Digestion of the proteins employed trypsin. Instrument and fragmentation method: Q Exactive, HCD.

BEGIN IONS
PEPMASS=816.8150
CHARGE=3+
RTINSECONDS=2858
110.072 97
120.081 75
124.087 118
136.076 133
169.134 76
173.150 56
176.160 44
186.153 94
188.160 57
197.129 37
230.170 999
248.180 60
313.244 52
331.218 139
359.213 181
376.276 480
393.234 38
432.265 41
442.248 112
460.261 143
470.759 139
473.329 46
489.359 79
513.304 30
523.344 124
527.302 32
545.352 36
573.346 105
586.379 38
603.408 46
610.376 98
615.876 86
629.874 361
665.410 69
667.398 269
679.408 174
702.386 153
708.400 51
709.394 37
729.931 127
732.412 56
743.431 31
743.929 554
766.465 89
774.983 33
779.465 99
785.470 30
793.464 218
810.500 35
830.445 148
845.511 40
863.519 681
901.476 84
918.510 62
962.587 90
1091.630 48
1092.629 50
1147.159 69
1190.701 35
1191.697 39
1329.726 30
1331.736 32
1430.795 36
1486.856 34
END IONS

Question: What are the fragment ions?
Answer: y1 +K(+229.16) (376.276), y2 +F (523.344), y3 +S (610.376), y4 +G (667.398), y5 +V (766.465), y6 +P (863.519), y6++ (432.265), y7 +V (962.587), y8 +E (1091.630), y9 +V (1190.701), b1 +(+229.16)-E (359.213), b2 +T (460.261), b3 +L (573.346), b4 +E (702.386), b5 +Q (830.445), b6 +A (901.476), b7++ +K(+229.16) (629.874), b8++ +V (679.408), b9 +E (1486.856), b9++ (743.929), b10++ +V (793.464), y6-H2O (845.511), b2-H2O (442.248), a1 (331.218), a3 (545.352), int. VP-CO (169.134), int. VP (197.129), int. K(+229.16)VE (586.379), immonium F (120.081), whole tag (230.170), y8 iso1 (1092.629), y9 iso1 (1191.697)

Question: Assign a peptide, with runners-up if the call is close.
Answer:
#1 (+229.16)-ETLEQAK(+229.16)VEVPVGSFK(+229.16) (confidence 99%)

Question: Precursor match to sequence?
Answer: Computed m/z 816.8154, giving -0.5 ppm error.